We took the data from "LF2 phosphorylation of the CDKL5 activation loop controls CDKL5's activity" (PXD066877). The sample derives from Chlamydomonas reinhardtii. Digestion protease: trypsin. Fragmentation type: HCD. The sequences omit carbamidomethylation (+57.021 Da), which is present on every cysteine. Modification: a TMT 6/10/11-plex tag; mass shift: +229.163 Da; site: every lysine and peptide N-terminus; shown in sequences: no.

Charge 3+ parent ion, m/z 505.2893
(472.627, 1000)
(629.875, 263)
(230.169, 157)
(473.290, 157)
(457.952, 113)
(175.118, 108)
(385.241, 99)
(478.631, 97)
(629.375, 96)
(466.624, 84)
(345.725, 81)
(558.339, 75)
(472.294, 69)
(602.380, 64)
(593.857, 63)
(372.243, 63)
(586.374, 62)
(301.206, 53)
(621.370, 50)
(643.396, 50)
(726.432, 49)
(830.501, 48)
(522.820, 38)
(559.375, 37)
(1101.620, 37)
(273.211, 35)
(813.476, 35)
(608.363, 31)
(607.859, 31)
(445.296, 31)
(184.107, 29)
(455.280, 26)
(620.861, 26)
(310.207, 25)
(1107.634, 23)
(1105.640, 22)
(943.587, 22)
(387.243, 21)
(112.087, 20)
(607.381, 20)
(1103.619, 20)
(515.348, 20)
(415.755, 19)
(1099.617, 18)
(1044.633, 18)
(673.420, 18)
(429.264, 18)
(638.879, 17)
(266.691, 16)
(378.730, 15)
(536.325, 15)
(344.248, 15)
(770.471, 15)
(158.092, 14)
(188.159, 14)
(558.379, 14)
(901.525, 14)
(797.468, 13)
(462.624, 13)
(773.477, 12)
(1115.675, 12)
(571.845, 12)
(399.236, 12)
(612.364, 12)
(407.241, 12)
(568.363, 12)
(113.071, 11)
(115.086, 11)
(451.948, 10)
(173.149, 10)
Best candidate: AATLGT[Phospho]ASKR
Conf.: high, 99%
Mods: phosphorylation on T6; Calculated mass: 1512.8431 Da; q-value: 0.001; Organism: Chlamydomonas reinhardtii
Annotated peaks: [(472.627, "prec-H3PO4+++"), (230.169, "intact tag"), (473.290, "b3"), (175.118, "y1"), (345.725, "y4++"), (558.339, "y9-H3PO4++"), (472.294, "y7-H3PO4++"), (602.380, "y3-NH3"), (372.243, "b2"), (586.374, "b4"), (301.206, "b1"), (643.396, "b5"), (726.432, "b6-H3PO4"), (830.501, "y6-H3PO4"), (522.820, "y8-H3PO4++"), (273.211, "a1"), (445.296, "a3"), (455.280, "b3-H2O"), (310.207, "y3++"), (943.587, "y7-H3PO4"), (387.243, "y5-H3PO4++"), (112.087, "imm R-NH3"), (515.348, "y2-NH3"), (415.755, "y6-H3PO4++"), (1044.633, "y8-H3PO4"), (673.420, "y4-NH3"), (266.691, "y2++"), (344.248, "a2"), (158.092, "y1-NH3"), (558.379, "a4"), (797.468, "b7-H3PO4"), (773.477, "y5-H3PO4"), (1115.675, "y9-H3PO4"), (568.363, "b4-H2O")]